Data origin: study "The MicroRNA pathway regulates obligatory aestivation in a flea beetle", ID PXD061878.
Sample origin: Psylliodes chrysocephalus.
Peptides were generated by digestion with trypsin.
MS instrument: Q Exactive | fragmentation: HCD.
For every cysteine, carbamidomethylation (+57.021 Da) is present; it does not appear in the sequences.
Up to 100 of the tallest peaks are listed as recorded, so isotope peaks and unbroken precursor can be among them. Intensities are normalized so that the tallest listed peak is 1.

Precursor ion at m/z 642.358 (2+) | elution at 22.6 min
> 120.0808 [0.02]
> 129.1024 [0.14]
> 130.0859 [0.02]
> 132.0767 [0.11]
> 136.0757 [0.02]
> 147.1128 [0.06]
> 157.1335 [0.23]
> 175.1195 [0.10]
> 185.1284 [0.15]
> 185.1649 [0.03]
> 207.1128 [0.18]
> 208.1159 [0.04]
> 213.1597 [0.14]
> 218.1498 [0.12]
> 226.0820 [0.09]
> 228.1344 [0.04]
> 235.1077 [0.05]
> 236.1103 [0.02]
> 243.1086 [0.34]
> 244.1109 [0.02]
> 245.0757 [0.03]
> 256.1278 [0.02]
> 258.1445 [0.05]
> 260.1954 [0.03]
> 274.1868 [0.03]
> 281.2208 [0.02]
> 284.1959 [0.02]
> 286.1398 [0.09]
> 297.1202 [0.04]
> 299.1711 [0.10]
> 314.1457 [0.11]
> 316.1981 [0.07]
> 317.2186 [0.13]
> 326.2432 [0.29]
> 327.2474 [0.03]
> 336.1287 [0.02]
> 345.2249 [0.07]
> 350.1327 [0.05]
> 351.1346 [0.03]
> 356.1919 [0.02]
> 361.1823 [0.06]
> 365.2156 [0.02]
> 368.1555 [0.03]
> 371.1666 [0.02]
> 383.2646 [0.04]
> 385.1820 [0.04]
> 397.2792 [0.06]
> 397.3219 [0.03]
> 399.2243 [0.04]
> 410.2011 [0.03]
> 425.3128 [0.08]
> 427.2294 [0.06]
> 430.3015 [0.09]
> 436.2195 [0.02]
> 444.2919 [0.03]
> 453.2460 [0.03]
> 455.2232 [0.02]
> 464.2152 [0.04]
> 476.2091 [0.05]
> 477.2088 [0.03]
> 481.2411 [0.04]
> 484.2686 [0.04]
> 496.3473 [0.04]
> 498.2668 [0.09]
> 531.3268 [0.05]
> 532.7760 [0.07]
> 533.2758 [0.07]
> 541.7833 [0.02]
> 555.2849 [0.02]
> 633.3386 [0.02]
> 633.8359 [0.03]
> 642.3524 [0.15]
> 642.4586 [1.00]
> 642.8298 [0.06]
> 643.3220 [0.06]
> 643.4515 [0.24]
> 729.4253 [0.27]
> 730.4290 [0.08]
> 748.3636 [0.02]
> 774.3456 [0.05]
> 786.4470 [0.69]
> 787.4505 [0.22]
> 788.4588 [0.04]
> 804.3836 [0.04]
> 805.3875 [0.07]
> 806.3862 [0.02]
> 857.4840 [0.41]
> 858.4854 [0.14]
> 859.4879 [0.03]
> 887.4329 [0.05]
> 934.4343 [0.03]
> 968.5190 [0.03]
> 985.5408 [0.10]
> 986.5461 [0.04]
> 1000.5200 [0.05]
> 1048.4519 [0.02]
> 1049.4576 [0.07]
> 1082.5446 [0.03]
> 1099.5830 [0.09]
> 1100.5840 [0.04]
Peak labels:
175.1195	y1 +R
274.1868	y2 +V
345.2249	y3 +A
444.2919	y4 +V
531.3268	y5 +S
729.4253	y7 +PT
365.2156	y7++
786.4470	y8 +G
857.4840	y9 +A
985.5408	y10 +Q
1099.5830	y11 +N
185.1284	b2 +AI
299.1711	b3 +N
427.2294	b4 +Q
498.2668	b5 +A
555.2849	b6 +G
968.5190	y10-NH3
484.2686	y10-H2O++
541.7833	y11-NH3++
410.2011	b4-NH3
481.2411	b5-NH3
157.1335	a2
642.3524	parent++
228.1344	int(IN)
243.1086	int(NQ)
256.1278	int(GPT)
258.1445	int(SVA)
286.1398	int(PTS)
314.1457	int(NQA)
356.1919	int(INQ)
371.1666	int(NQAG)
244.1109	int(NQ) iso1
730.4290	y7 iso1
787.4505	y8 iso1
788.4588	y8 iso2
858.4854	y9 iso1
859.4879	y9 iso2
986.5461	y10 iso1
1100.5840	y11 iso1
Hits:
1. AINQAGPTSVAVR | 99%
Chemical formula: C54H94N18O18 | Theoretical neutral mass: 1282.6993 Da | Explained intensity: 48% | Bond coverage: 10 of 12 | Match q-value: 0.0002 | Precursor neutral mass: 1282.701 Da
Another precursor seems to contribute: SFDEGGTIDGER (2+), giving b2 235.1077, b3 350.1327, y3 361.1823, y4 476.2091, y8 804.3836, y10 1048.4519